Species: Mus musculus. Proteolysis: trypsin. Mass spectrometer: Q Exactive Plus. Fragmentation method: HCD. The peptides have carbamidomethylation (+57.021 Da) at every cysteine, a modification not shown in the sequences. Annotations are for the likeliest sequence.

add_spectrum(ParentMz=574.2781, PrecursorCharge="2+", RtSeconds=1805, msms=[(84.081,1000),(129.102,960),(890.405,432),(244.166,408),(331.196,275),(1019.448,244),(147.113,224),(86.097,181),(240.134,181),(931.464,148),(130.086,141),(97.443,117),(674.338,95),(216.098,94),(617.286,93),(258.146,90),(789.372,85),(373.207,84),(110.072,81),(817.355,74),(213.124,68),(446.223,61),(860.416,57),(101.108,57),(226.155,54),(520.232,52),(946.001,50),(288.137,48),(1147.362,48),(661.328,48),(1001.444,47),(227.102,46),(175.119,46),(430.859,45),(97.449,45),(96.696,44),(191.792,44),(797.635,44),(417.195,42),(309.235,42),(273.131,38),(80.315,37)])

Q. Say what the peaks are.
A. 84.08 (immonium K-NH3), 129.10 (y1-H2O), 890.41 (y8), 244.17 (y2), 331.20 (y3), 1019.45 (y9), 147.11 (y1), 86.10 (immonium L/I), 240.13 (b2-H2O), 130.09 (y1-NH3), 674.34 (y6), 258.15 (b2), 789.37 (y7), 817.36 (b7), 446.22 (y4), 101.11 (a1), 226.16 (y2-H2O), 1001.44 (b9)

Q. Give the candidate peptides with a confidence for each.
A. KETDDIDSPK
Probability: 99%

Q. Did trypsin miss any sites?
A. 1, C-terminal to K1.

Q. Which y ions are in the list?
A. y1, y2, y3, y4, y6, y7, y8 and y9.

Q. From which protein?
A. LIM and calponin homology domains-containing protein 1 (Limch1, Q3UH68), residues 162 to 171.